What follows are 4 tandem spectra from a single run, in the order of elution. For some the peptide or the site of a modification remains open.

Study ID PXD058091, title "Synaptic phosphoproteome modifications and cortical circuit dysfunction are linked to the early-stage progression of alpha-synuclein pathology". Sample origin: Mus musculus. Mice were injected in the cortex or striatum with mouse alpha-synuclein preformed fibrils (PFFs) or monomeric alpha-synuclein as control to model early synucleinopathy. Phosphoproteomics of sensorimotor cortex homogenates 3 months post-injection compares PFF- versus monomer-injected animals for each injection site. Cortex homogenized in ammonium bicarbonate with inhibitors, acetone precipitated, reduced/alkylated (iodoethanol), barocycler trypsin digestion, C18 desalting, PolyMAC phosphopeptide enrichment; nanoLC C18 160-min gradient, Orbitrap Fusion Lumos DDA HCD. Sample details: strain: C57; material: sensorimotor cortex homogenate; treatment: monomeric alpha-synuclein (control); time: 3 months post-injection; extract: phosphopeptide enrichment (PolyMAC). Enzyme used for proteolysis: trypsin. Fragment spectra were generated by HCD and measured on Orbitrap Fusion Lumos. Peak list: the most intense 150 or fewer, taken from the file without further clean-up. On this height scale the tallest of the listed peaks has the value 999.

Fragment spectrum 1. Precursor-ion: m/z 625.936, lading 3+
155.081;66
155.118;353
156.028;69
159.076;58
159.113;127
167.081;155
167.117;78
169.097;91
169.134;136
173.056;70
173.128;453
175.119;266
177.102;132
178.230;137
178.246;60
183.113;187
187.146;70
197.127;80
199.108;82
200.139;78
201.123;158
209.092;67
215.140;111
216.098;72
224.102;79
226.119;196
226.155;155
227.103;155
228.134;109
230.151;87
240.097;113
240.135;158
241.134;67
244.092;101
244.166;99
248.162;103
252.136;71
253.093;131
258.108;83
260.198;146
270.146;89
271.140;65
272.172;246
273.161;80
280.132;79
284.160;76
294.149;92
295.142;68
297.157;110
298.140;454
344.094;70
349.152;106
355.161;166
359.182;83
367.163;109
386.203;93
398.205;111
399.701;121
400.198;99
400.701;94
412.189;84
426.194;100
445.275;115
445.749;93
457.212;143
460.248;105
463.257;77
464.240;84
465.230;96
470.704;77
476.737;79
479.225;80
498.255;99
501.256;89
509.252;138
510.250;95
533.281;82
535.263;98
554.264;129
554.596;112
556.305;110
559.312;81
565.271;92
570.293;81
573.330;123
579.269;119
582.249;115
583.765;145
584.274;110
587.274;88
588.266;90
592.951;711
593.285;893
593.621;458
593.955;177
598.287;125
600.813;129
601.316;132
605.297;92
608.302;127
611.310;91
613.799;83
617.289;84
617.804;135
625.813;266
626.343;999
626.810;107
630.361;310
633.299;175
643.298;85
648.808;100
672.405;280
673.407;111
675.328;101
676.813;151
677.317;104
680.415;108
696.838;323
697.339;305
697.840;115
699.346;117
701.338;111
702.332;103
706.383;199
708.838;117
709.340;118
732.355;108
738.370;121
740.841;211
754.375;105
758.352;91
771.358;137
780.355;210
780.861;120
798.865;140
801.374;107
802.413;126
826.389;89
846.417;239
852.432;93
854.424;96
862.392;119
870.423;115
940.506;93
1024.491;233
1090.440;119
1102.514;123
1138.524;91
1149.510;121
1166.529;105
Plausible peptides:
1. S(+79.97)LDGASVSENHEIYM(+15.99)K (99%)
Bond coverage: 8 of 15
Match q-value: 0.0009
Residues whose order the peaks leave open: S1-D3, G4-A5, S8-H11, M15-K16
Peak labels: 183.113 b2-H3PO4; 216.098 internal GAS; 230.151 y2-CH4SO; 244.092 internal DGA; 253.093 a2; 294.149 y2; 298.140 b3-H3PO4; 355.161 b4-H3PO4; 426.194 b5-H3PO4; 457.212 y3; 570.293 y4; 583.765 y9++; 593.285 parent-H3PO4+++; 593.621 parent-H3PO4+++ M+1; 593.955 parent-H3PO4+++ M+2; 633.299 y10++; 676.813 y11++; 677.317 y11++ M+1; 699.346 y5; 740.841 y13++; 1102.514 y9-CH4SO; 1149.510 y9-NH3; 1166.529 y9

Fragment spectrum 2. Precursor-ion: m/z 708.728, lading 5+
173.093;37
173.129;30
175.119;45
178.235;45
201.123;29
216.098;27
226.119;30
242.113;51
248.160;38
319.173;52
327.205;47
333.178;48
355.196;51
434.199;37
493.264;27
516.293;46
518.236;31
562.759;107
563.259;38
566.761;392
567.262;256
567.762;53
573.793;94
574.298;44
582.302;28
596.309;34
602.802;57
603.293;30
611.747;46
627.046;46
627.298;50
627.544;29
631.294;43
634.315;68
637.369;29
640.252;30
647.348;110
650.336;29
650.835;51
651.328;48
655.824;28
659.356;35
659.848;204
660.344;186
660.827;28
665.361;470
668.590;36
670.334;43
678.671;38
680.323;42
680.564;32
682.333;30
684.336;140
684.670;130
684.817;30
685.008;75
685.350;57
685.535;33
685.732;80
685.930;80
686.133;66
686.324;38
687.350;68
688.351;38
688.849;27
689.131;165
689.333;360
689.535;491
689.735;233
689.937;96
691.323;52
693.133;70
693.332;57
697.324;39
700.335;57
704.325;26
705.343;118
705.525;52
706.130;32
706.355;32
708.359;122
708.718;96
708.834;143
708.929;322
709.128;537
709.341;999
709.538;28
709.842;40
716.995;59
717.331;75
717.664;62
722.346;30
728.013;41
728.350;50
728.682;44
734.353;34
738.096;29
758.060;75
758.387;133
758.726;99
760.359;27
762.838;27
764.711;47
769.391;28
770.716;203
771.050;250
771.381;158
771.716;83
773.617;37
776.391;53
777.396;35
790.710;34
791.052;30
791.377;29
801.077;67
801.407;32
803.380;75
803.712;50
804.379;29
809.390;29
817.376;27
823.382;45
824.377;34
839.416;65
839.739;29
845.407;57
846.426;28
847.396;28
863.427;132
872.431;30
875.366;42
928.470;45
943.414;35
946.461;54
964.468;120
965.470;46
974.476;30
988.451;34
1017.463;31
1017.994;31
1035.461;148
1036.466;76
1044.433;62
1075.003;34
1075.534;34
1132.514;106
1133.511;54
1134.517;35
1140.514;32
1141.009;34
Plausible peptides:
1. RERPGS(+79.97)TGEGDLVSLRENDMKPPDNTDSASTK (80%)
2. RERPGST(+79.97)GEGDLVSLRENDMKPPDNTDSASTK (10%)
Peak labels, assuming the first: 248.160 y2; 333.178 b6-H3PO4++; 493.264 y5; 518.236 y10++; 562.759 b11-H3PO4++; 563.259 b11-H3PO4++ M+1; 566.761 y11++; 567.262 y11++ M+1; 567.762 y11++ M+2; 611.747 b11++; 665.361 b6-H3PO4; 689.131 parent-H3PO4^5; 689.333 parent-H3PO4^5 M+1; 689.535 parent-H3PO4^5 M+2; 689.735 parent-H3PO4^5 M+3; 691.323 y7-H2O; 716.995 b19+++; 717.331 b19+++ M+1; 717.664 b19+++ M+2; 803.380 b21+++; 803.712 b21+++ M+1; 823.382 y8; 1017.463 b18++; 1035.461 y10; 1036.466 y10 M+1; 1075.003 b19++; 1132.514 y11; 1133.511 y11 M+1; 1134.517 y11 M+2; 1140.514 b20++; 1141.009 b20++ M+1

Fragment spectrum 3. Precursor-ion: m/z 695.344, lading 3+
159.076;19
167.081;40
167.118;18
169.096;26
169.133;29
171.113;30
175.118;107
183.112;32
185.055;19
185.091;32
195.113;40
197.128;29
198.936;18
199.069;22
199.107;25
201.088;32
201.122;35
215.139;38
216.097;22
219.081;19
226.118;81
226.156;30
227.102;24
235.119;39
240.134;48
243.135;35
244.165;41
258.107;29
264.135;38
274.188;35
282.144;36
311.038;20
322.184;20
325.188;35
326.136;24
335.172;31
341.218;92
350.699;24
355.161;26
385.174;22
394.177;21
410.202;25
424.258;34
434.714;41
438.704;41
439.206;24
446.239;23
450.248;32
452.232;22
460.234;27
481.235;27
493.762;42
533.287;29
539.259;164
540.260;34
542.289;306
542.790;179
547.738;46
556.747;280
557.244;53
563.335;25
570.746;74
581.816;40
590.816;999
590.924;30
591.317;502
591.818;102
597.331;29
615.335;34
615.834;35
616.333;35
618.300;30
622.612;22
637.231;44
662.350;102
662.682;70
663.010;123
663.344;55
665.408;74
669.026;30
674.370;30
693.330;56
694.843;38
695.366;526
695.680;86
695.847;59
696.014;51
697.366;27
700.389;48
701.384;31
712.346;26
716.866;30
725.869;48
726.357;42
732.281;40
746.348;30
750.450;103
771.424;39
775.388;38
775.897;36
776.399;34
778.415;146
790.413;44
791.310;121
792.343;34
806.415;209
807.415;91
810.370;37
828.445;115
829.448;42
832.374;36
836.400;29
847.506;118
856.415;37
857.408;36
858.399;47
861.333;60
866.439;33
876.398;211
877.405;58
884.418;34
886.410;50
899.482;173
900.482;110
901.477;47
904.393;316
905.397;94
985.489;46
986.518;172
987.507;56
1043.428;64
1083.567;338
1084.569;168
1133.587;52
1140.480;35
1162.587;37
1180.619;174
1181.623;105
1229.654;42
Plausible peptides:
1. TPRDS(+79.97)PGIPPSAGAHQLFR (85%)
2. T(+79.97)PRDSPGIPPSAGAHQLFR (10%)
Bond coverage: 13 of 18
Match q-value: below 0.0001
Residues whose order the peaks leave open: T1-P2, R3-S5, P6-G7, Q16-L17
Peak labels, assuming the first: 159.076 internal SA; 167.081 internal PS-H2O; 167.118 internal PP-CO; 171.113 a2; 175.118 y1; 185.091 internal PS; 195.113 internal PP; 199.107 b2; 216.097 internal SAG; 264.135 internal PPS-H2O; 282.144 internal PPS; 322.184 y2; 350.699 y5++; 410.202 internal PPSAG; 450.248 y8++; 452.232 b4-H2O; 493.762 y9++; 533.287 y10-H2O++; 539.259 b5-H3PO4; 540.260 b5-H3PO4 M+1; 542.289 y10++; 542.790 y10++ M+1; 563.335 y4; 581.816 y11-H2O++; 590.816 y11++; 591.317 y11++ M+1; 591.818 y11++ M+2; 637.231 b5; 693.330 b7-H3PO4; 700.389 y5; 712.346 b15-H3PO4++; 771.424 y6; 791.310 b7; 806.415 b8-H3PO4; 807.415 b8-H3PO4 M+1; 828.445 y7; 829.448 y7 M+1; 876.398 a8; 877.405 a8 M+1; 899.482 y8; 900.482 y8 M+1; 904.393 b8; 905.397 b8 M+1; 986.518 y9; 1083.567 y10; 1084.569 y10 M+1; 1180.619 y11; 1181.623 y11 M+1

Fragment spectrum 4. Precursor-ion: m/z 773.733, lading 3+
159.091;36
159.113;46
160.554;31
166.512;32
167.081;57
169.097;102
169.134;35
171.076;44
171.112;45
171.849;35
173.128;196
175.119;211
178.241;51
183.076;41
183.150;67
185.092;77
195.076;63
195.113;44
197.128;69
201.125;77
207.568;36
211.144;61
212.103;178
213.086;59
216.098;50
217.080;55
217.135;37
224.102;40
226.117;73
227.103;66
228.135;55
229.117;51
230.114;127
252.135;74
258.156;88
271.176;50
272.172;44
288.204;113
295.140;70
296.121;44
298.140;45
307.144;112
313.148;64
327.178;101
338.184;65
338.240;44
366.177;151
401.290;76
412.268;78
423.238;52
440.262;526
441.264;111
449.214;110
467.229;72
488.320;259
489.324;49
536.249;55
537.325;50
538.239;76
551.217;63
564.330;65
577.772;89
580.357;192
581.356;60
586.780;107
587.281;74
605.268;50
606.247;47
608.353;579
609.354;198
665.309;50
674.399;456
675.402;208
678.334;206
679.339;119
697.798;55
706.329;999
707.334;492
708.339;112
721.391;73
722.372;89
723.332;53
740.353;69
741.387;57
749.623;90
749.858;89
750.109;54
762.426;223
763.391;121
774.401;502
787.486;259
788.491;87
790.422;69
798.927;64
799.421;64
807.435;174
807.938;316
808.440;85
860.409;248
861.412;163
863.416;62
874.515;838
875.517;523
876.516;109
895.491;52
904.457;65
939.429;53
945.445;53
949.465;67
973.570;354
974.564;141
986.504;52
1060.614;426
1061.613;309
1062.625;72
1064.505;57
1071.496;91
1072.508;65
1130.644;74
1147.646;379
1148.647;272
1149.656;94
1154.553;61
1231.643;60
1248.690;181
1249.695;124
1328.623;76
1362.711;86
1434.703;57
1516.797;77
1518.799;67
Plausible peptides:
1. RTS(+79.97)LPAPGPNTSSVSLWSILR (90%)
2. RT(+79.97)SLPAPGPNTSSVSLWSILR (10%)
Bond coverage: 16 of 20
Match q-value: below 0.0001
Residues whose order the peaks leave open: R1-T2, S3-L4, P5-A6, P9-N10
Peak labels, assuming the first: 159.091 imm W; 169.097 internal PA; 173.128 internal SL-CO; 175.119 y1; 183.150 internal LP-CO; 201.125 internal SL; 211.144 internal LP; 212.103 internal PN; 216.098 internal NT; 226.117 internal APG; 252.135 internal PGP; 258.156 b2; 271.176 y2-NH3; 288.204 y2; 295.140 internal PNT-H2O; 313.148 internal PNT; 327.178 b3-H3PO4; 366.177 internal PGPN; 401.290 y3; 440.262 b4-H3PO4; 441.264 b4-H3PO4 M+1; 467.229 internal PGPNT; 488.320 y4; 489.324 y4 M+1; 536.249 b10++; 538.239 b4; 577.772 b11-H2O++; 586.780 b11++; 587.281 b11++ M+1; 608.353 b6-H3PO4; 609.354 b6-H3PO4 M+1; 674.399 y5; 675.402 y5 M+1; 678.334 a6; 679.339 a6 M+1; 706.329 b6; 707.334 b6 M+1; 708.339 b6 M+2; 721.391 y13-H2O++; 723.332 b14++; 762.426 b8-H3PO4; 787.486 y6; 788.491 y6 M+1; 798.927 y15-NH3++; 807.435 y15++; 807.938 y15++ M+1; 808.440 y15++ M+2; 860.409 b8; 861.412 b8 M+1; 874.515 y7; 875.517 y7 M+1; 876.516 y7 M+2; 939.429 b9-H2O; 973.570 y8; 1060.614 y9; 1061.613 y9 M+1; 1062.625 y9 M+2; 1071.496 b10; 1072.508 b10 M+1; 1147.646 y10; 1148.647 y10 M+1; 1149.656 y10 M+2; 1154.553 b11-H2O; 1248.690 y11; 1249.695 y11 M+1; 1516.797 y14